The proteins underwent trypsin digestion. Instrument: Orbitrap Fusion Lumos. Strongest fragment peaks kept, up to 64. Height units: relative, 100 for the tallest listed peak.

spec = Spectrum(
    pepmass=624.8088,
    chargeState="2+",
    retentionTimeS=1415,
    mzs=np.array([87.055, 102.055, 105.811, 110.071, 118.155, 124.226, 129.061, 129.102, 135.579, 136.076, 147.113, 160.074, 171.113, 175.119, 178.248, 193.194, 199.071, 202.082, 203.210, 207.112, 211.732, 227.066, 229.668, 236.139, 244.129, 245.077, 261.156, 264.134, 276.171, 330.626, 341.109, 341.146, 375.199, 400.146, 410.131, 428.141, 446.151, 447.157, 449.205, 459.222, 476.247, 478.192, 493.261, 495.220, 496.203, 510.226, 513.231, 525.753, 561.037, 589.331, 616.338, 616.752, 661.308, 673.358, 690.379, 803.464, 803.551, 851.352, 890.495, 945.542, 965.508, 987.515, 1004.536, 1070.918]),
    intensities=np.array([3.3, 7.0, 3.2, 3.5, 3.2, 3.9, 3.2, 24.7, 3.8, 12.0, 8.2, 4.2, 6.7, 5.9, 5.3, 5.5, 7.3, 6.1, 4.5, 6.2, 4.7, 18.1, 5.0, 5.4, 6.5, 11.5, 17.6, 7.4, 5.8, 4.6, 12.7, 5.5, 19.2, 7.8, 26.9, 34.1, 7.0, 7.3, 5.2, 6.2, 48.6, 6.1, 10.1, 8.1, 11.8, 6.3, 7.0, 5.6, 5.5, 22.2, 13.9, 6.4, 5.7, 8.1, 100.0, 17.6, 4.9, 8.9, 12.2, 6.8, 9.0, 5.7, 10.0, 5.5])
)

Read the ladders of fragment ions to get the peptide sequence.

The precursor has m/z 624.8088 and charge 2+, which gives a neutral mass of 1247.603 Da.

y series (read from the C-terminus; start 19.018, water plus a proton):
y1 147.113: +128.095 = K
y2 261.156: +114.043 = N
y3 375.199: +114.043 = N
y4 476.247: +101.048 = T
y5 589.331: +113.084 = L/I
y6 690.379: +101.048 = T
y7 803.464: +113.085 = L/I
y8 890.495: +87.031 = S
y9 1004.536: +114.041 = N
Subtract the last y ion from the whole peptide (MH+): 244.07 = possibly D + E, or M(+15.99) + P

We read the b series from the N-terminus, starting from a proton (1.007):
b2 245.077: +244.070 = possibly D + E, or M(+15.99) + P
b4 446.151: +201.074 = possibly N + S

Partial sequence: [gap 244.070]NSLTLTNNK. Leu and Ile weigh the same, so both are written L.

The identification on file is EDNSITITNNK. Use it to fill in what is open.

244.070 Da is ED, whose residues add up to 244.070.
The peptide's calculated mass is 1247.599 Da.

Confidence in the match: 0.99
Ion assignments:
87.055	N immonium
102.055	a1
129.102	y1-H2O
147.113	y1
202.082	int(NS)
227.066	b2-H2O
244.129	y2-NH3
245.077	b2
261.156	y2
341.109	b3-H2O
375.199	y3
428.141	b4-H2O
446.151	b4
459.222	y4-NH3
476.247	y4
589.331	y5
673.358	y6-NH3
690.379	y6
803.464	y7
890.495	y8
987.515	y9-NH3
1004.536	y9